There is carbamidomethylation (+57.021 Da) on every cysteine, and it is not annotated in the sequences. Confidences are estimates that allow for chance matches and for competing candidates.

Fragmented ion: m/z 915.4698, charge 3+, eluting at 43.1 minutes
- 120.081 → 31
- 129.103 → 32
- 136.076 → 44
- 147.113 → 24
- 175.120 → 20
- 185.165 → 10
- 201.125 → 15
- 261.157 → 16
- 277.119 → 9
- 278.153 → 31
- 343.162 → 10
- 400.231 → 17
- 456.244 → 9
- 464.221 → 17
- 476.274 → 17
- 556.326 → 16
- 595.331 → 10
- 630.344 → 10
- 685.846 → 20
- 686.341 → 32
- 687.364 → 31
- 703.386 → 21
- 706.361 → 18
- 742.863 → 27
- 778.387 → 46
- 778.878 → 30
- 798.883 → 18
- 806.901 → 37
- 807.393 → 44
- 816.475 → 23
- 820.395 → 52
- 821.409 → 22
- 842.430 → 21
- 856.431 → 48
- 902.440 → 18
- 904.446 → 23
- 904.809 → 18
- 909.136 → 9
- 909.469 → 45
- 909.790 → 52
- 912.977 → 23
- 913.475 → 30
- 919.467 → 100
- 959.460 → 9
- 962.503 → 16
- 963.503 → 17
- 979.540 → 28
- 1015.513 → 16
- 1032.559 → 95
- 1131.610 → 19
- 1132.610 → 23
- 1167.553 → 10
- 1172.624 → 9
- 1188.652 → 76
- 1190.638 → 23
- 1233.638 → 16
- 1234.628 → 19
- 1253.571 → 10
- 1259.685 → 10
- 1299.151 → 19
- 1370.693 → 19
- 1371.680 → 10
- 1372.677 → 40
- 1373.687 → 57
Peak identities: 147.11 is y_1+ +K, 278.15 is y_2+ +M, 464.22 is y_4+ +GE, 706.36 is y_6+ +NK, 820.40 is y_7+ +N, 919.47 is y_8+ +V, 1032.56 is y_9+ +I, 1131.61 is y_10+ +V, 1188.65 is y_11+ +G, 1259.69 is y_12+ +A, 630.34 is y_12++, 687.36 is y_13++ +N, 400.23 is b_3+ +RKD, 556.33 is b_5+ +GV, 703.39 is b_6+ +F, 816.48 is b_7+ +L, 979.54 is b_8+ +Y, 1370.69 is b_11+ +FED, 685.85 is b_11++, 742.86 is b_12++ +N, 778.39 is b_13++ +A, 806.90 is b_14++ +G, 856.43 is b_15++ +V, 912.98 is b_16++ +I, 962.50 is b_17++ +V, 1233.64 is b_22++, 1299.15 is b_23++ +M, 129.10 is y_1-H2O+, 902.44 is y_8-NH3+, 1015.51 is y_9-NH3+, 904.45 is b_16-NH3++, 909.14 is precursor-H2O+++, 909.47 is precursor-NH3+++, 277.12 is internal FE, 120.08 is immonium F, 136.08 is immonium Y, 686.34 is b_11++ isotope, 913.48 is b_16++ isotope, 1132.61 is y_10+ isotope
Ranked matches:
* RKDGVFLYFEDNAGVIVNNKGEMK as its M+1 isotope, 90%
Mods: none
Formula: C122H191N33O37S
Calculated monoisotopic mass: 2742.3799 Da
Matched intensity: 70%
Bond coverage: 16 of 23
Protein: Large ribosomal subunit protein uL14 (RPL23, P62829)
Position in protein: 90-113
Protein's organism: Homo sapiens
Neutral mass: 2743.388 Da (M+1 peak)
Stretches of unproven order: R1-D3, G4-V5, F9-D11, N19-K20, G21-E22

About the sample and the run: Sample source (organism): Homo sapiens. Protease for the digest: trypsin. These are HCD spectra.